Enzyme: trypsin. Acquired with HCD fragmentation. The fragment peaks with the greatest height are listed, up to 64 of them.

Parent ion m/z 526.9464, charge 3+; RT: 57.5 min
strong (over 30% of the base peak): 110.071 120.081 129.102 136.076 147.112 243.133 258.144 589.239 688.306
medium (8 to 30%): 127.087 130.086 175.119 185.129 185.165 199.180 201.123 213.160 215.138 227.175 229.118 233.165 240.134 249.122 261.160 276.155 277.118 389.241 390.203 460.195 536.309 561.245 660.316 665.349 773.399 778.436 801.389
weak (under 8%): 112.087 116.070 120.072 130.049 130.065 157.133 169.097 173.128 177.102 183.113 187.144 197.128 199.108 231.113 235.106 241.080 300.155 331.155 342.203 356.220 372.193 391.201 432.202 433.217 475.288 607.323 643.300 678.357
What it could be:
#1 RC[Propionamide]EEVLLEFIEK, moderate, 75%
What each peak is: imm. R-NH3 = 112.087, imm. F = 120.081, y1-H2O = 129.102, y1-NH3 = 130.086, y1 = 147.112, internal VL-CO = 185.165, internal LL-CO = 199.180, internal EV-CO = 201.123, internal VL = 213.160, internal LE-CO = 215.138, internal LL = 227.175, internal EV = 229.118, internal FI-CO = 233.165, internal LE = 243.133, internal EF-CO = 249.122, y2-H2O = 258.144, internal FI = 261.160, y2 = 276.155, internal EF = 277.118, b2 = 331.155, internal EVL = 342.203, internal LLE = 356.220, internal LEF-H2O = 372.193, y3 = 389.241, internal LEF = 390.203, a3 = 432.202, b3 = 460.195, y4 = 536.309, a4 = 561.245, b4 = 589.239, a5 = 660.316, y5 = 665.349, b5 = 688.306, a6 = 773.399, y6 = 778.436, b6 = 801.389